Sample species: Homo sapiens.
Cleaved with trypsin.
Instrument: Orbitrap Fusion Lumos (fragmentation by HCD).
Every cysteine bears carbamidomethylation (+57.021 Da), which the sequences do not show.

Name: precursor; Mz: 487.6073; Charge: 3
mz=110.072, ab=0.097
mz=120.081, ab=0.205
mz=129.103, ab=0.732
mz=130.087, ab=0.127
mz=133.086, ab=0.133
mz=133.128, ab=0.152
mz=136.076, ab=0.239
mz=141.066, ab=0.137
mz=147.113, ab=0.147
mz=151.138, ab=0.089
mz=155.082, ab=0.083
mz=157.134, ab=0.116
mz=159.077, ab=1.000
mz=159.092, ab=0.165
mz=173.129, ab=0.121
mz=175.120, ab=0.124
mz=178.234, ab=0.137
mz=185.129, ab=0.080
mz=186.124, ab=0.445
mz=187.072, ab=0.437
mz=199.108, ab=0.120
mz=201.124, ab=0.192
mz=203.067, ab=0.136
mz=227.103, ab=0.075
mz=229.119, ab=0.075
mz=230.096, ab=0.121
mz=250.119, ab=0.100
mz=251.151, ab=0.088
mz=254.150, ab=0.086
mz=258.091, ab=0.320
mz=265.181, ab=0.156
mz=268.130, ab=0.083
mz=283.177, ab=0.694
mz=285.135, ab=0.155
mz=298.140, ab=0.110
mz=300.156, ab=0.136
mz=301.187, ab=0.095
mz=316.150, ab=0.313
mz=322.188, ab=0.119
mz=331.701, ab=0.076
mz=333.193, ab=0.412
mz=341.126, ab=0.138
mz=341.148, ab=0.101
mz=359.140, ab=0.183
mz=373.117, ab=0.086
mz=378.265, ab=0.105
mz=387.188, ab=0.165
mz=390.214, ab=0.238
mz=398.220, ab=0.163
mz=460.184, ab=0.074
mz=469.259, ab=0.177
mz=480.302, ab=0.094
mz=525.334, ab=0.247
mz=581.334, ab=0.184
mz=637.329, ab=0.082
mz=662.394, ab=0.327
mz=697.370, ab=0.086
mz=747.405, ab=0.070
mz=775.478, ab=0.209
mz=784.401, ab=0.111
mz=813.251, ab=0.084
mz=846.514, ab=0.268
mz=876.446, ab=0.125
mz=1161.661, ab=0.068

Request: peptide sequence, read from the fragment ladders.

The precursor has m/z 487.6073 and charge 3+, which gives a neutral mass of 1459.800 Da.

The y-ion series, read from the C-terminus, with a start of 19.018 (water plus a proton):
y1 151.138: +132.120 = K(+4.03)
y2 265.181: +114.043 = N
y3 378.265: +113.084 = L/I
y4 525.334: +147.069 = F
y5 662.394: +137.060 = H
y6 775.478: +113.084 = L/I
y7 846.514: +71.036 = A
y ion 1161.661: +315.147 = a gap of unknown composition
Mass difference, last y ion to MH+: 299.15 = a mass that would fit L/I + W

In the b series, reading runs from the N-terminus and begins at a proton (1.007):
b ion 187.072: +186.065 = a mass that would fit W, or A + D, or E + G
b ion 300.156: +113.084 = L/I
b ion 387.188: +87.032 = S

Between the cleavages of b 387.188 and y 846.514, by the precursor mass: 228.11 = a mass that would fit D + L/I, or E + V, or M + P

The steps fix {186.065}LS{228.11}ALHFLNK[Label:2H(4)], where a mass stands for residues that they leave open. Each L may be isoleucine.

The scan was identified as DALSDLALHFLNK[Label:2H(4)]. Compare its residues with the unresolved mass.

186.065: DA, 186.064 by calculation
228.11: DL, 228.111 by calculation
Its calculated mass is 1459.797 Da, and the precursor gives 1459.800.

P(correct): 99%
Labelled peaks: 151.138 -> y1 +K[Label:2H(4)]; 265.181 -> y2 +N; 378.265 -> y3 +L; 525.334 -> y4 +F; 662.394 -> y5 +H; 331.701 -> y5^2; 775.478 -> y6 +L; 846.514 -> y7 +A; 480.302 -> y8^2 +L; 1161.661 -> y10 +SD; 581.334 -> y10^2; 187.072 -> b2 +DA; 300.156 -> b3 +L; 387.188 -> b4 +S; 133.128 -> y1-18; 159.077 -> a2; 298.140 -> internal LSD-18; 316.150 -> internal LSD; 322.188 -> internal ALH; 398.220 -> internal LHF; 469.259 -> internal ALHF; 110.072 -> H immonium; 120.081 -> F immonium